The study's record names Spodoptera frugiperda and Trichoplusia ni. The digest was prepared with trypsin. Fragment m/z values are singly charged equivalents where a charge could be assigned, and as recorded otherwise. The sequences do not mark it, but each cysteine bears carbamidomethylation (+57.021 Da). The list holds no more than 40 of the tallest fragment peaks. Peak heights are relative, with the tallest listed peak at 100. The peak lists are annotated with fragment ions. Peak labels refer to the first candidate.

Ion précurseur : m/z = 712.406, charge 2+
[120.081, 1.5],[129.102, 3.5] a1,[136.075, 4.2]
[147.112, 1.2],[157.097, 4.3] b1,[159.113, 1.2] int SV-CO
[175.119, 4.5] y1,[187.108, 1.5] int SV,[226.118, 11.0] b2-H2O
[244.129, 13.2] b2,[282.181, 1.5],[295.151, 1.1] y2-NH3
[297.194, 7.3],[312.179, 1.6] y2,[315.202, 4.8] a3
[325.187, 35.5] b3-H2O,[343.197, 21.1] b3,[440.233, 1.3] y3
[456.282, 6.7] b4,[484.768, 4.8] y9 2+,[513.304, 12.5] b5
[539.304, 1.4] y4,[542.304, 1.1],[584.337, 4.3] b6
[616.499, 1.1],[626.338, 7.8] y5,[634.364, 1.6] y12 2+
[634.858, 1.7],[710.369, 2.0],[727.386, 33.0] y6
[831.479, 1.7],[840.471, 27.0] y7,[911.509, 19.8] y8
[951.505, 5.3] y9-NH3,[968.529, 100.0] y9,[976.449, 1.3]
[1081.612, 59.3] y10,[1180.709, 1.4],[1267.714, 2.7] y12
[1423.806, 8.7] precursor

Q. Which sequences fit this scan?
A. (+43.01)-LSVLGAITSVQHR (confidence 0.90)

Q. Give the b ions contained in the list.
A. b1, b2, b3, b4, b5 and b6.

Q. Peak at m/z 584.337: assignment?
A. The identity of the m/z 584.337 peak is b6: the first 6 residues (LSVLGA), charge 1+.

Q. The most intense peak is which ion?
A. The ion y9 accounts for m/z 968.529: the last 9 residues (GAITSVQHR), charge 1+.